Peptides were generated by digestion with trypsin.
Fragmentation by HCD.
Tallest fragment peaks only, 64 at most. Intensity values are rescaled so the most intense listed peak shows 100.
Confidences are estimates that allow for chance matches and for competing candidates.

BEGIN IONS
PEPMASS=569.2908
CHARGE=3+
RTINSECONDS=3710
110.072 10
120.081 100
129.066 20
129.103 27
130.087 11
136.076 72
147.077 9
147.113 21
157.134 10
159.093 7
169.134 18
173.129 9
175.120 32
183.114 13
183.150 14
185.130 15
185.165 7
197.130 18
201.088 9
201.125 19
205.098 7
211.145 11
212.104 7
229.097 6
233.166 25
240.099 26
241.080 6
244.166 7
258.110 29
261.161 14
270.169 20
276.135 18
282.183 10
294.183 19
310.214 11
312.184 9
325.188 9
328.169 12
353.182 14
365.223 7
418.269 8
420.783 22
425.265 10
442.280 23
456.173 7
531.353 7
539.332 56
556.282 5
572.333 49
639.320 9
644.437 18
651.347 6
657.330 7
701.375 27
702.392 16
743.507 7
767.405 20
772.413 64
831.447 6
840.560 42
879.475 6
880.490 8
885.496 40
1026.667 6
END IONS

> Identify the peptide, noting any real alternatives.
1. PMVVETFAEYPPLGR 0.99

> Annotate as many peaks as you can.
120.081 = Imm-F | 136.076 = Imm-Y | 175.120 = y1 | 270.169 = y5²⁺ | 328.169 = b3 | 442.280 = y4 | 539.332 = y5 | 556.282 = b5 | 639.320 = b6-H2O | 657.330 = b6 | 702.392 = y6 | 831.447 = y7